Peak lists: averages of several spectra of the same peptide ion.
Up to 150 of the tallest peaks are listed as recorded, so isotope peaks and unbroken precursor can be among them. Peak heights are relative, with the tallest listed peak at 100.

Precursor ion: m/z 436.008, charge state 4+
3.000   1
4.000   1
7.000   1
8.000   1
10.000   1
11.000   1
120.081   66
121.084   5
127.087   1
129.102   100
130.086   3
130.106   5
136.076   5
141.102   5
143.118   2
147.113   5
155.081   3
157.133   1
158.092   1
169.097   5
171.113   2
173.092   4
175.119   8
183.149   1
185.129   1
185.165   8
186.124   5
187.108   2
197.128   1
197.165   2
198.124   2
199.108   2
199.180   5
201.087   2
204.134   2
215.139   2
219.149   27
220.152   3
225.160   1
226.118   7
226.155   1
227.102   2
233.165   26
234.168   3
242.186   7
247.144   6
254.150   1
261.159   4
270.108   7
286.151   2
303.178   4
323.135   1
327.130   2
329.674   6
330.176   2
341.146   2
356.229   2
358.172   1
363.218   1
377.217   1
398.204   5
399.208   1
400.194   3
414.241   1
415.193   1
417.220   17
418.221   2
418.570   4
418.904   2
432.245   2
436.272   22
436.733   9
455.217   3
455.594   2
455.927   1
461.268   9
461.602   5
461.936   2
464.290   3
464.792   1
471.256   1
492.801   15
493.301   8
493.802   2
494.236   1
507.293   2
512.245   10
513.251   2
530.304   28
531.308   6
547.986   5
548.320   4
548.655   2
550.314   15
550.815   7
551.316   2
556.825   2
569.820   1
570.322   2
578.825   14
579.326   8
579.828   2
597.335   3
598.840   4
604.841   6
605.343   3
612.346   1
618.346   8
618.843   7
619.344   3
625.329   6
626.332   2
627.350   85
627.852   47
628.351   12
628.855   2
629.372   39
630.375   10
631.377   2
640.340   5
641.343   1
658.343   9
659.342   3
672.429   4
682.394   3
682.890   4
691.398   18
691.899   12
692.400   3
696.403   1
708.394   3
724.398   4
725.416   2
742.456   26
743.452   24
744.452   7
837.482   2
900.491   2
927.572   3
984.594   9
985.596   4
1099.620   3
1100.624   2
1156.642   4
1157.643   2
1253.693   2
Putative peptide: VFIKPGNGK[+58.0055]IVINQR [high]
PTMs: carboxymethylation on K9
Chemical formula: C79H133N23O21
Explained intensity: 63%
Cleavages seen: 12 of 14
Residues whose order the peaks leave open: N7-K9
Interpreted peaks: imm F (120.081); imm F isotope (121.084); PG-CO internal (127.087); PG internal (155.081); y1-NH3 (158.092); y1 (175.119); a2 (219.149); a2 isotope (220.152); KP internal (226.155); FI-CO internal (233.165); FI-CO internal isotope (234.168); IK internal (242.186); b2 (247.144); FI internal (261.159); y2-NH3 (286.151); y2 (303.178); NGK[+58.0055] internal (358.172); y6-NH3++ (363.218); y3-H2O (399.208); y3-NH3 (400.194); GNGK[+58.0055] internal (415.193); y3 (417.220); y3 isotope (418.221); y11+++ (418.570); y11+++ isotope (418.904); y12+++ (461.268); y12+++ isotope (461.602); y12+++ 2nd isotope (461.936); NGK[+58.0055]I internal (471.256); PGNGK[+58.0055] internal (512.245); PGNGK[+58.0055] internal isotope (513.251); y4 (530.304); y4 isotope (531.308); y14+++ (547.986); y14+++ isotope (548.320); y14+++ 2nd isotope (548.655); y9++ (550.314); y9++ isotope (550.815); y9++ 2nd isotope (551.316); b10++ (556.825); y10++ (578.825); y10++ isotope (579.326); y10++ 2nd isotope (579.828); y5-NH3 (612.346); PGNGK[+58.0055]I internal (625.329); PGNGK[+58.0055]I internal isotope (626.332); y11++ (627.350); y11++ isotope (627.852); y11++ 2nd isotope (628.351); y11++ 3rd isotope (628.855); y5 (629.372); y5 isotope (630.375); y5 2nd isotope (631.377); y12-NH3++ (682.890); y12++ (691.398); y12++ isotope (691.899); y12++ 2nd isotope (692.400); y6 (742.456); y6 isotope (743.452); y6 2nd isotope (744.452); y9 (1099.620); y9 isotope (1100.624); y10 (1156.642); y10 isotope (1157.643); y11 (1253.693)

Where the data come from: Sample origin: Escherichia coli. Ions fragmented via HCD.